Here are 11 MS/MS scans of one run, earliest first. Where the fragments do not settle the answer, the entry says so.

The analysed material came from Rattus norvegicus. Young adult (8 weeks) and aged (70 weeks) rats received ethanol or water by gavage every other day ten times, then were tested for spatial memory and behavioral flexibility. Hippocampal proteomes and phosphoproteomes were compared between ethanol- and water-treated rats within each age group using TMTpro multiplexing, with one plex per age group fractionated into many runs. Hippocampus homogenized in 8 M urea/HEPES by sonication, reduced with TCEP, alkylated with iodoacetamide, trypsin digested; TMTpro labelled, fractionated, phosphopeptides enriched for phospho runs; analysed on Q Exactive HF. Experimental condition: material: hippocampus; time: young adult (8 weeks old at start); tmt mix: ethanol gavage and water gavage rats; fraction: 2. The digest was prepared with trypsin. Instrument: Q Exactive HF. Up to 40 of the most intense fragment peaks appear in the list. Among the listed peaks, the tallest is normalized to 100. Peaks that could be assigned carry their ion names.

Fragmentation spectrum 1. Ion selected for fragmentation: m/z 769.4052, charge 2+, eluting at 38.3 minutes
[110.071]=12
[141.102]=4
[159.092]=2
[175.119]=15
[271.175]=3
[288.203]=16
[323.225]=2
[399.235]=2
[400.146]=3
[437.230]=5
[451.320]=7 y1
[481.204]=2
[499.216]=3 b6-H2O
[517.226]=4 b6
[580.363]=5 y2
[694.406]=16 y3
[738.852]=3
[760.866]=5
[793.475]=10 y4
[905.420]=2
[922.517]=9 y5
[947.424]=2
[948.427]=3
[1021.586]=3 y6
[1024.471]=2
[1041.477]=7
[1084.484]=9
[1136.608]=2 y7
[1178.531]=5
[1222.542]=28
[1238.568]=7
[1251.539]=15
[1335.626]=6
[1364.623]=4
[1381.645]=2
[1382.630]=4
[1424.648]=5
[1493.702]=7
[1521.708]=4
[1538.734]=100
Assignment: VGGTSDVEVNEK[+304.2071] (confidence 99%)
Formula: C58[13C]7H109N15[15N]2O25
Calculated mass: 1536.7956 Da
Bond coverage: 7 of 11
Precursor neutral mass: 1536.796 Da
Stretches of unproven order: V1-S5

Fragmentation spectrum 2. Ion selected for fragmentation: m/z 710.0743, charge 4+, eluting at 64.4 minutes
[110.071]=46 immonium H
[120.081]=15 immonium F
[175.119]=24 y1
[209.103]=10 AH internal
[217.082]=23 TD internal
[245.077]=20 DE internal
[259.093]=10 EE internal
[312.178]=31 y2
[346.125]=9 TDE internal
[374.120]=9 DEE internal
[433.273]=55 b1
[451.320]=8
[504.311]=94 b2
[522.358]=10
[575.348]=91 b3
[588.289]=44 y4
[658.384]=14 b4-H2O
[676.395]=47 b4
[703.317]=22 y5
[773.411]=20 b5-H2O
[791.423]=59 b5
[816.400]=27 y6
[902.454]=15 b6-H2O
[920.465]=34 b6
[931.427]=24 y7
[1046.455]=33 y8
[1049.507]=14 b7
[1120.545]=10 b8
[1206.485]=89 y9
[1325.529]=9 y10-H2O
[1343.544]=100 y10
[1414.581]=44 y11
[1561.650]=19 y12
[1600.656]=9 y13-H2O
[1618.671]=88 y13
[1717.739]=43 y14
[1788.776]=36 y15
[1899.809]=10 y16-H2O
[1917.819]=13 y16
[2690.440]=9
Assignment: [+304.2071]-QAATDEEAVGFAHC[+57.0215]DDLDFEHR (confidence 99%)
Formula: C114[13C]7H178N32[15N]2O43S
Calculated mass: 2836.2683 Da
Bond coverage: 20 of 21
Precursor neutral mass: 2836.268 Da
Stretches of unproven order: F19-E20

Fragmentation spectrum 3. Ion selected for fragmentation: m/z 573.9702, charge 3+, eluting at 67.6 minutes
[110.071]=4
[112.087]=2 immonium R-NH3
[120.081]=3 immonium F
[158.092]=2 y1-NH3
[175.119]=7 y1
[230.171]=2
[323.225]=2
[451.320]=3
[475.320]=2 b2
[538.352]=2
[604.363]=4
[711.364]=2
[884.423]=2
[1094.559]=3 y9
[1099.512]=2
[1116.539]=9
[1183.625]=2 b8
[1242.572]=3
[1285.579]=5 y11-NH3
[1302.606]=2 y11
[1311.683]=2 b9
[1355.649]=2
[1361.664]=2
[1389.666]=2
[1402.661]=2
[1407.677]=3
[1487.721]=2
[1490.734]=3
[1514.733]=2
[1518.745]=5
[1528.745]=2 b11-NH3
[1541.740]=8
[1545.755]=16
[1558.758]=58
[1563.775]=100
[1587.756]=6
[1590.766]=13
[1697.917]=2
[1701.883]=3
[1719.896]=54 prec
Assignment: [+304.2071]-LGESQTLQQFSR, carrying a sodium ion in place of a proton (+21.982 Da) at an undetermined site (confidence 40%) or something unlisted (confidence 60%)
Precursor neutral mass: 1718.889 Da

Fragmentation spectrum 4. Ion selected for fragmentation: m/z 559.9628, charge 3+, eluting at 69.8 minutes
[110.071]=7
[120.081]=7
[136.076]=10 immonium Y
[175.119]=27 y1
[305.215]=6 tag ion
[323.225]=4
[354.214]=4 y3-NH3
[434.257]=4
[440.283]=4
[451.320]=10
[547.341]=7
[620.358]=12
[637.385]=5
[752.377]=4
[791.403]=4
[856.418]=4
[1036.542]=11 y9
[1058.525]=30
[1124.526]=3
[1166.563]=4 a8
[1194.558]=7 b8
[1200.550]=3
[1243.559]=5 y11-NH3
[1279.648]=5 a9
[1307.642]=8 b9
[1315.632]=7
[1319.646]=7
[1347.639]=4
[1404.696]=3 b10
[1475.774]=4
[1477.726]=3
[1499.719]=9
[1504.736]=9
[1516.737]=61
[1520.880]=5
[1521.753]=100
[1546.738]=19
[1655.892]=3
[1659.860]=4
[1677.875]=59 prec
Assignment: [+304.2071]-LSDSYSNTLPVR and a sodium ion in place of a proton (+21.982 Da), position not fixed by the fragments (confidence 40%) or something unlisted (confidence 60%)
Precursor neutral mass: 1676.867 Da

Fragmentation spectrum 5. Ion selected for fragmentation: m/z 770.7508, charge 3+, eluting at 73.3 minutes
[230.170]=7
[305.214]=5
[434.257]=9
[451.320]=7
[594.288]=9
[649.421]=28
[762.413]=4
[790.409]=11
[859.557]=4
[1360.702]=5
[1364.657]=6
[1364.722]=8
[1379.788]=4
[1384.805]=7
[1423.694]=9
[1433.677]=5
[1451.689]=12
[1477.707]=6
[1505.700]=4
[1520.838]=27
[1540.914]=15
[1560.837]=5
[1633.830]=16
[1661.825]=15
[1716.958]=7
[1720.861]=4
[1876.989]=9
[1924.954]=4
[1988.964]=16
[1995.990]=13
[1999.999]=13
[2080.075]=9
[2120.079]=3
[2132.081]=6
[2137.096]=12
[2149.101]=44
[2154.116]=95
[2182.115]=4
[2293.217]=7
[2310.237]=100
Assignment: no reliable match
Precursor neutral mass: 2309.231 Da

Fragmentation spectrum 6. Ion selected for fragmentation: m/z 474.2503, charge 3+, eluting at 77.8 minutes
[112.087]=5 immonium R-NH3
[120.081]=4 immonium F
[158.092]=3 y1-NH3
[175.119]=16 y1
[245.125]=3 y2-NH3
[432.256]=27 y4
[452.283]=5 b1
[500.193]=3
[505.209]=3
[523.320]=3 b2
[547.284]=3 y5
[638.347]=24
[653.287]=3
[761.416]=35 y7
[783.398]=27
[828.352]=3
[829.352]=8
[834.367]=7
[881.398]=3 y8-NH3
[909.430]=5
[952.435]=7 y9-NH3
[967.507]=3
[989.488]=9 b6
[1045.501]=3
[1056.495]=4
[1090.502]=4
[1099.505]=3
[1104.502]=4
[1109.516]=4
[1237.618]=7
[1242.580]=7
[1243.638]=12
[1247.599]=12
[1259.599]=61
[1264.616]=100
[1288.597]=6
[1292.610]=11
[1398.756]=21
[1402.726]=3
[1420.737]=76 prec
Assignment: [+304.2071]-FADLTDVASR with a sodium ion in place of a proton (+21.982 Da) (unlocalised) (confidence 90%)
Precursor neutral mass: 1419.729 Da

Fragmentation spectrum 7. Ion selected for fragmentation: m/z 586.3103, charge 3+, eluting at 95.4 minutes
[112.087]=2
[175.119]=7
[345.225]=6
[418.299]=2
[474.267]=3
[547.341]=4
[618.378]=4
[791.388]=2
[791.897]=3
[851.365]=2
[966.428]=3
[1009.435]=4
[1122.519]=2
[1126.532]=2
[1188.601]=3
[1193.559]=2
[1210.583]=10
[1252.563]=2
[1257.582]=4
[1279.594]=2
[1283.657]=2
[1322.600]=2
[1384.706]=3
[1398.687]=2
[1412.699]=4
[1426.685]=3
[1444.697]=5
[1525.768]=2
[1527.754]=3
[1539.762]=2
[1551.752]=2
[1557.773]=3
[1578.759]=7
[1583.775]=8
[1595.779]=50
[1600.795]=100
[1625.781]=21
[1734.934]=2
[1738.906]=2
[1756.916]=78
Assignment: unassigned
Precursor neutral mass: 1755.909 Da

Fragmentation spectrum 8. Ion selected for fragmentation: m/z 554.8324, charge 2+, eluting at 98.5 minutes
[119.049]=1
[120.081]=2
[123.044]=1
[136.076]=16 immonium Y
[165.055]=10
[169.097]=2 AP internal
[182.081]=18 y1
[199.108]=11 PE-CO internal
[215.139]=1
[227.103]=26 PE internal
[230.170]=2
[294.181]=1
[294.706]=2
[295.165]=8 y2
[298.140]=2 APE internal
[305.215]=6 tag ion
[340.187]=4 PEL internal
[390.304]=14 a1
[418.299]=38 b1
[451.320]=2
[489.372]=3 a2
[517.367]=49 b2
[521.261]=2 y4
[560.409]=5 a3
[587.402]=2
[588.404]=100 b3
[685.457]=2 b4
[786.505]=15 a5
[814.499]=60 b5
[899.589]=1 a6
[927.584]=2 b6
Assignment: [+304.2071]-IVAPELY (confidence 99%)
Formula: C47[13C]7H86N8[15N]2O14
Calculated mass: 1107.6501 Da
Bond coverage: 6 of 6
Precursor neutral mass: 1107.650 Da
Stretches of unproven order: none

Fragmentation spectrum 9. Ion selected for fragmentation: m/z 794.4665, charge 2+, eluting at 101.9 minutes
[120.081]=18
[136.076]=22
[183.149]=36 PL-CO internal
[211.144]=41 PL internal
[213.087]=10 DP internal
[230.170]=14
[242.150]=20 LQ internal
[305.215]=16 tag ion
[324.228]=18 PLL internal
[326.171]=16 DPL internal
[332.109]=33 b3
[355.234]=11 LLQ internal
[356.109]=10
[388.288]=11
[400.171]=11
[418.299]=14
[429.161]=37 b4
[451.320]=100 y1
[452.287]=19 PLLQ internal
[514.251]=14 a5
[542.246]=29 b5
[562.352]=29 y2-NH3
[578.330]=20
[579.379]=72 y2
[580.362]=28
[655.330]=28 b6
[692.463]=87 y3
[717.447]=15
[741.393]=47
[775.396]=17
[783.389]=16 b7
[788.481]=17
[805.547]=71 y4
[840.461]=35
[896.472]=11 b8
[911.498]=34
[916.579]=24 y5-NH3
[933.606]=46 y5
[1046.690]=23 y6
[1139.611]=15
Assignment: TDDPLLQLLQK[+304.2071] (confidence 99%)
Formula: C65[13C]7H123N15[15N]2O22
Calculated mass: 1586.9204 Da
Bond coverage: 8 of 10
Precursor neutral mass: 1586.918 Da
Stretches of unproven order: T1-D3

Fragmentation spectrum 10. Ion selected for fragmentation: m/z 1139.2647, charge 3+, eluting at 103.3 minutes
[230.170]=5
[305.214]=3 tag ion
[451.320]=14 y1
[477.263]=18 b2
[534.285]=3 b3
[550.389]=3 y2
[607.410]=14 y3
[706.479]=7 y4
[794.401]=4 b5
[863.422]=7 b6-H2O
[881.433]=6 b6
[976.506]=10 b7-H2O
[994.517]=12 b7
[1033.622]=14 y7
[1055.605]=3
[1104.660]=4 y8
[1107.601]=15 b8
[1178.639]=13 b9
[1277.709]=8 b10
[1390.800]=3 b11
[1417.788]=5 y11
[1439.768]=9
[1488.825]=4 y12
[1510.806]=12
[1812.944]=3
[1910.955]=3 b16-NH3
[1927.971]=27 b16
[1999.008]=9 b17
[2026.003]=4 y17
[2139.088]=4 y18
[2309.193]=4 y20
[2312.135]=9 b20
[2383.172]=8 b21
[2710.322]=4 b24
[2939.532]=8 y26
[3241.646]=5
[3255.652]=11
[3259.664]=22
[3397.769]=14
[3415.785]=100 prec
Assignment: [+304.2071]-GDGPYSLIAVINSAQDAPSEAPTEVGVK[+304.2071] and a sodium ion in place of a proton (+21.982 Da), position not fixed by the fragments (confidence 90%)
Precursor neutral mass: 3414.772 Da

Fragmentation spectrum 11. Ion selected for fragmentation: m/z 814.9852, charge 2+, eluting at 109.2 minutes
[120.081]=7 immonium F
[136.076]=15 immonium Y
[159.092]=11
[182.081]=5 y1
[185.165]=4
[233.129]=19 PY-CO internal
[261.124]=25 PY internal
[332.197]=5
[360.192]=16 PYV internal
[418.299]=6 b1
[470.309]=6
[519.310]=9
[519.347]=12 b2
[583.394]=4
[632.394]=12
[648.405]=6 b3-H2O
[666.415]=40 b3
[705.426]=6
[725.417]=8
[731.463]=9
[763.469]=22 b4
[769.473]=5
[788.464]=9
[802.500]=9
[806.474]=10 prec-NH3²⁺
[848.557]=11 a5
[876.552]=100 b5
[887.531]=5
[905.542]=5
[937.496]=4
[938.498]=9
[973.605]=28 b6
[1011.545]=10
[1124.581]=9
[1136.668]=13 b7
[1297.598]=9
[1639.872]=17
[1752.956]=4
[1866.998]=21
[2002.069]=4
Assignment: [+304.2071]-LTFPLPYVVLY (confidence 99%)
Formula: C77[13C]7H126N12[15N]2O18
Calculated mass: 1627.9550 Da
Bond coverage: 8 of 10
Precursor neutral mass: 1627.956 Da
Stretches of unproven order: V8-L10